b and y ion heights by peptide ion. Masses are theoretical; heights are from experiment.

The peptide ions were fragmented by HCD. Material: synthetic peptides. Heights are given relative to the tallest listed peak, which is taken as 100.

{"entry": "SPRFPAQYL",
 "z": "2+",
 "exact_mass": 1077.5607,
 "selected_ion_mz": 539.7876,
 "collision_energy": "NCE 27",
 "mz_array": [947.473,784.410,738.382,656.352,591.314,585.314,488.262,474.240,423.224,392.709,341.193,328.679,295.165,293.161,132.102],
 "intensity_array": [13,100,1,25,2,1,6,12,1,19,3,5,42,3,9],
 "label": ["b(8)","b(7)","y(6)","b(6)","y(5)","b(5)","b(4)","b(8)^2+","y(3)","b(7)^2+","b(3)","b(6)^2+","y(2)","b(5)^2+","y(1)"]}

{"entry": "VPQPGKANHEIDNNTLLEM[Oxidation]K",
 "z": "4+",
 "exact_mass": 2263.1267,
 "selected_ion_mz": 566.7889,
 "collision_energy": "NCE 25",
 "mz_array": [864.937,808.395,757.871,750.407,700.849,649.359,643.828,586.315,547.263,539.266,536.275,529.773,505.583,491.573,467.569,429.554,423.191,375.707,325.187,294.148,268.641,197.128,147.113],
 "intensity_array": [5,27,41,9,25,60,8,3,3,27,100,3,17,4,3,1,16,3,13,13,6,5,3],
 "label": ["b(16)^2+","b(15)^2+","b(14)^2+","y(6)","b(13)^2+","y(5)","b(12)^2+","b(11)^2+","y(9)^2+","b(15)^3+","y(4)","b(10)^2+","b(14)^3+","y(12)^3+","b(13)^3+","b(12)^3+","y(3)","y(6)^2+","b(3)","y(2)","y(4)^2+","b(2)","y(1)"]}

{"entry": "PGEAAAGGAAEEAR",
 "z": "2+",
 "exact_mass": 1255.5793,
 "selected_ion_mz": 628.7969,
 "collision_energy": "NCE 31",
 "mz_array": [1159.534,1102.512,1011.438,973.470,902.433,882.395,831.396,760.358,753.353,703.337,682.315,646.315,611.278,575.278,554.257,504.241,497.235,426.198,416.201,375.199,355.161,284.124,246.156,175.119,155.081],
 "intensity_array": [19,9,2,30,58,2,90,100,1,23,3,9,2,12,4,5,22,37,1,7,67,75,20,9,28],
 "label": ["y(13)","y(12)","b(12)","y(11)","y(10)","b(11)","y(9)","y(8)","b(10)","y(7)","b(9)","y(6)","b(8)","y(5)","b(7)","y(4)","b(6)","b(5)","y(9)^2+","y(3)","b(4)","b(3)","y(2)","y(1)","b(2)"]}

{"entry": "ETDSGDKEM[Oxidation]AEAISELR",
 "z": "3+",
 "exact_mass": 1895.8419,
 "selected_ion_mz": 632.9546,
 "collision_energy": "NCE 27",
 "mz_array": [1280.495,1164.557,1080.415,1035.514,1009.378,888.479,884.407,862.342,833.883,817.441,776.370,732.854,704.343,688.399,646.829,640.751,617.362,605.232,540.711,518.261,505.193,504.278,490.178,433.157,417.246,346.124,344.703,309.184,288.203,252.642,231.098,175.119],
 "intensity_array": [3,3,3,3,2,19,8,2,74,29,46,48,10,93,9,4,69,8,3,2,3,100,2,2,10,3,2,6,21,1,15,5],
 "label": ["b(12)","y(10)","b(10)","y(9)","b(9)","y(8)","y(16)^2+","b(8)","y(15)^2+","y(7)","y(14)^2+","y(13)^2+","y(12)^2+","y(6)","y(11)^2+","b(12)^2+","y(5)","b(11)^2+","b(10)^2+","y(9)^2+","b(9)^2+","y(4)","b(5)","b(4)","y(3)","b(3)","y(6)^2+","y(5)^2+","y(2)","y(4)^2+","b(2)","y(1)"]}

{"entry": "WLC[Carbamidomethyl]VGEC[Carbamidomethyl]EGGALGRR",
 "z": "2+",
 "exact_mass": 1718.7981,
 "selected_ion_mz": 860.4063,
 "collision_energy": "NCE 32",
 "mz_array": [1260.611,1161.543,975.479,767.367,710.825,686.406,630.809,581.275,488.243,460.201,300.171,175.119],
 "intensity_array": [11,49,33,36,59,44,46,18,13,66,46,100],
 "label": ["y(12)","y(11)","y(9)","y(14)^2+","y(13)^2+","y(7)","y(12)^2+","y(11)^2+","y(9)^2+","b(3)","b(2)","y(1)"]}

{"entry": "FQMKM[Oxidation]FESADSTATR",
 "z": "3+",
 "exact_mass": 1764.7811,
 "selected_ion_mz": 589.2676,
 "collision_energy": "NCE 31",
 "mz_array": [1231.526,1084.491,958.416,937.422,829.374,808.380,745.834,721.348,682.305,680.314,650.310,616.260,535.283,448.251,415.190,407.175,347.204,276.167,276.134,175.119],
 "intensity_array": [6,12,10,13,10,100,27,39,11,9,95,4,69,27,4,10,21,5,59,16],
 "label": ["y(11)","y(10)","b(7)","y(9)","b(6)","y(8)","y(13)^2+","y(7)","b(5)","y(12)^2+","y(6)","b(10)^2+","y(5)","y(4)","b(6)^2+","b(3)","y(3)","y(2)","b(2)","y(1)"]}

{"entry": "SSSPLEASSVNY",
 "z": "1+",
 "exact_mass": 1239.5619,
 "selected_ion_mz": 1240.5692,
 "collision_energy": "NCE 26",
 "mz_array": [1066.505,1059.495,979.473,945.452,882.420,846.384,769.336,759.352,672.320,640.294,601.283,569.257,482.225,472.240,395.193,359.156,296.124],
 "intensity_array": [27,51,100,69,8,39,34,73,92,42,41,12,7,14,5,3,17],
 "label": ["y(10)","b(11)","y(9)","b(10)","y(8)","b(9)","y(7)","b(8)","b(7)","y(6)","b(6)","y(5)","y(4)","b(5)","y(3)","b(4)","y(2)"]}